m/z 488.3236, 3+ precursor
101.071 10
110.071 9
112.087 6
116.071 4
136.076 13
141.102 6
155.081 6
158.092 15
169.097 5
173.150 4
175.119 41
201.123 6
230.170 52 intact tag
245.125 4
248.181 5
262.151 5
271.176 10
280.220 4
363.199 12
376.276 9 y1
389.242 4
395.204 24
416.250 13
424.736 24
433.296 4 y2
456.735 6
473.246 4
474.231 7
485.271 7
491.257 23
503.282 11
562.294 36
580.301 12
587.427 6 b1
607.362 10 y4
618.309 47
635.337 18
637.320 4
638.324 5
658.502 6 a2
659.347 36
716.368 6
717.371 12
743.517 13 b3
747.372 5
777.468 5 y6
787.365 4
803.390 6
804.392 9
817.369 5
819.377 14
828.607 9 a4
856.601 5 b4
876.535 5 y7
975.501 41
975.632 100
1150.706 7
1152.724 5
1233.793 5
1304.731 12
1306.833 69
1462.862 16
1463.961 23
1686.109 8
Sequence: [TMT6plex]-K[TMT6plex]VGISSGK[TMT6plex] (90%)
Formula: C57[13C]12H122N13[15N]3O17
Monoisotopic mass: 1461.9487 Da
Precursor mass error: +0.2 ppm
Explained intensity: 13%
Backbone bonds with an ion: 6 of 7
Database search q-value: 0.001
Source protein: CCA tRNA nucleotidyltransferase 1, mitochondrial (TRNT1, Q96Q11)
Protein positions: 395-402
Order not fixed by the main ion series: none

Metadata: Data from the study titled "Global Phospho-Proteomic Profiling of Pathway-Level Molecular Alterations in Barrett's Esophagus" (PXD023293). Organism(s): Homo sapiens. Experimental condition: material: esophageal biopsy; multiplexed: Barrett's esophagus, paired adjacent normal and non-Barrett's control biopsies. Digestion of the proteins employed trypsin. Data acquired on Q Exactive HF-X. Fragment m/z values are singly charged equivalents where a charge could be assigned, and as recorded otherwise.